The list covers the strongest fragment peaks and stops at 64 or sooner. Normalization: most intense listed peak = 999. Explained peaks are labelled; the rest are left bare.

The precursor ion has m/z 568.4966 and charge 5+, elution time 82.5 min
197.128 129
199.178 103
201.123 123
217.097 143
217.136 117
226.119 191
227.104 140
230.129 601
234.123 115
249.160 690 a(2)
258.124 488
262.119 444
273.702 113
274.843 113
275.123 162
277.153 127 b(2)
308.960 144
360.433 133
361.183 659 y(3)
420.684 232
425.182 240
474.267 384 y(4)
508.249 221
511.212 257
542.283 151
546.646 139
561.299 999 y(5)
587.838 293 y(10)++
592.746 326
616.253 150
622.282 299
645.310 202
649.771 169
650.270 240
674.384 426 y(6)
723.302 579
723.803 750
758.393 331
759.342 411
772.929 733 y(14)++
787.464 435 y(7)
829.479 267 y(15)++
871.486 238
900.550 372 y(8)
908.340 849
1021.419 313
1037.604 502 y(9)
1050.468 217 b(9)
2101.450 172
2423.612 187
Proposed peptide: LYDKQEDGTMLGAELHHILISLGER
Posterior probability: 0.99
Modifications: none
Theoretical neutral mass: 2837.4382 Da
Bond coverage: 12 of 24
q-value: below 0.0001
From protein: Myosin light chain alkali (LOC103508000, A0A1S3CZ62)
Stretches of unproven order: L1-Y2, D3-T9, G12-L15, G23-R25
Probably co-isolated: AWFNYLC[+45.9877]HC[+45.9877]QGIR, 3+, precursor 568.24. Ions: 258.12 -> b(2), 622.28 -> y(5), 759.34 -> y(6), 908.34 -> y(7), 1021.42 -> y(8)

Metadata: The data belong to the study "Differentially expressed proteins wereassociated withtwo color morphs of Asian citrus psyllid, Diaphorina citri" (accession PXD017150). Organism(s): Diaphorina citri. Digestion: trypsin. Instrument used: Q Exactive.